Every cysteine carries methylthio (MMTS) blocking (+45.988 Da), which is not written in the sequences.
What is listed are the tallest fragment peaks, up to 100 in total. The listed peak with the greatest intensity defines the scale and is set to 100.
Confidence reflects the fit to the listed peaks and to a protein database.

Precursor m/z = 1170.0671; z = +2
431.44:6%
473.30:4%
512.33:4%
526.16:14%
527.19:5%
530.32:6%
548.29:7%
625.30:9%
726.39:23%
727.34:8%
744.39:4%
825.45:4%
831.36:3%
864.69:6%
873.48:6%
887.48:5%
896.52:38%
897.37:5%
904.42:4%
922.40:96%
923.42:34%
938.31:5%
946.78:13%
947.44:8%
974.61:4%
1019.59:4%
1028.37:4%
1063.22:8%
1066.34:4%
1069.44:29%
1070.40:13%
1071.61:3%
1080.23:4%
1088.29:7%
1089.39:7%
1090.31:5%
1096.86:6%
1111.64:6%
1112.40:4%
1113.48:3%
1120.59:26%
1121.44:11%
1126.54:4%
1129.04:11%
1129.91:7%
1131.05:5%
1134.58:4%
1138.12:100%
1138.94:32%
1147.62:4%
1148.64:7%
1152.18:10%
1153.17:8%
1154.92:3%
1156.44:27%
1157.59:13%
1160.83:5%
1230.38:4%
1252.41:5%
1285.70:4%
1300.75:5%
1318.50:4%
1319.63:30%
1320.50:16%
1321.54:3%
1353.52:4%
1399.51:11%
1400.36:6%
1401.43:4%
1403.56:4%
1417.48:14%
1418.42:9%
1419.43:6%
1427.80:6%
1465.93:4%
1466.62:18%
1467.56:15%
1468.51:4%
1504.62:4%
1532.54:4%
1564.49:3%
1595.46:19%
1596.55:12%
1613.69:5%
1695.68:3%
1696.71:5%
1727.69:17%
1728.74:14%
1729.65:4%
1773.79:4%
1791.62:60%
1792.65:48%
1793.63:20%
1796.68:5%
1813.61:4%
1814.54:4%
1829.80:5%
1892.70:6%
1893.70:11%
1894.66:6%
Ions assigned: 526.16 [y4] | 625.30 [y5 +V] | 825.45 [y7 +VT] | 922.40 [y8 +P] | 1069.44 [y9 +F] | 1156.44 [y10 +S] | 1319.63 [y11 +Y] | 1466.62 [y12 +M(+15.99)] | 1791.62 [y15 +PVE] | 896.52 [y15^2] | 1892.70 [y16 +T] | 946.78 [y16^2] | 1028.37 [y17^2 +Y] | 1120.59 [y19^2 +PS] | 548.29 [b5] | 744.39 [b7 +PV] | 873.48 [b8 +E] | 1417.48 [b12] | 1613.69 [b14 +PV] | 904.42 [y8-18] | 1773.79 [y15-18] | 1252.41 [b11-18] | 1399.51 [b12-18] | 1696.71 [b15-18] | 726.39 [y6 or b7-18] | 1595.46 [y13 or b14-18] | 527.19 [y4 iso1] | 923.42 [y8 iso1] | 1070.40 [y9 iso1] | 1157.59 [y10 iso1] | 1320.50 [y11 iso1] | 1400.36 [b12-18 iso1] | 1418.42 [b12 iso1] | 1467.56 [y12 iso1] | 1792.65 [y15 iso1]
Best hit: VPSYTPVEM(+15.99)YSFPVTVSTYR [firm, 99%]
Chemical formula: C108H159N23O33S; Theoretical neutral mass: 2338.1191 Da; Precursor mass error: +0.2 ppm; Bonds covered: 14 of 19; Taxon: Bemisia tabaci; Neutral mass: 2338.120 Da

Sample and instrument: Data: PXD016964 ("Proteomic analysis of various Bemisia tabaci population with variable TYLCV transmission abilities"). The biological material was derived from Bemisia tabaci. Cleaved with trypsin. Acquired on LTQ Orbitrap Velos. Low-resolution MS/MS; allow 0.5 m/z on fragment masses.